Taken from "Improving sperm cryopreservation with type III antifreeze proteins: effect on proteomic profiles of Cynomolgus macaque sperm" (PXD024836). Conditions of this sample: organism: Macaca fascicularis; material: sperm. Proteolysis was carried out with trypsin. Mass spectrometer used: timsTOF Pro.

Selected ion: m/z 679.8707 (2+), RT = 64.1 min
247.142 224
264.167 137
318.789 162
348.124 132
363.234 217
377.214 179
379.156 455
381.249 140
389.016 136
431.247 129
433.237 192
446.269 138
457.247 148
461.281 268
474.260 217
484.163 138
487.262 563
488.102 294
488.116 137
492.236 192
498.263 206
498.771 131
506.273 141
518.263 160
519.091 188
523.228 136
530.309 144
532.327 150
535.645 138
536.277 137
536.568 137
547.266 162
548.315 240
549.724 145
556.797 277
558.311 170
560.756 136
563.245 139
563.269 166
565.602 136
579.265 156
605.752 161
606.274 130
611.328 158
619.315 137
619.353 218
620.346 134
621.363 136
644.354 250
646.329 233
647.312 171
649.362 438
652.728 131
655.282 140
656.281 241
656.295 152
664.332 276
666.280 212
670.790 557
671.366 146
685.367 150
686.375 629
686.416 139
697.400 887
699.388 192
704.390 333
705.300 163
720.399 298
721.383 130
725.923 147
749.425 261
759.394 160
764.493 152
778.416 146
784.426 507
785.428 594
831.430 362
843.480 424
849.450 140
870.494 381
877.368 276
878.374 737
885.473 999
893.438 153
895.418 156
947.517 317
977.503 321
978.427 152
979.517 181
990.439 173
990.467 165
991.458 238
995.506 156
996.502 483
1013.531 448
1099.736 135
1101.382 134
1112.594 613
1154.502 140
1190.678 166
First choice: FVVQTSPIHLAF
Certainty: 0.99
Chemical formula: C66H99N15O16
Precursor error: -9.2 ppm
Backbone bonds with an ion: 7 of 11
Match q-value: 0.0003
Measured neutral mass: 1357.727 Da
Fragment ions: 247.142: b2; 461.281: PIHL internal; 487.262: y4; 498.263: y9-H2O^2; 556.797: y10^2; 697.400: y6; 759.394: b7; 784.426: y7; 885.473: y8; 996.502: y9-NH3; 1013.531: y9; 1112.594: y10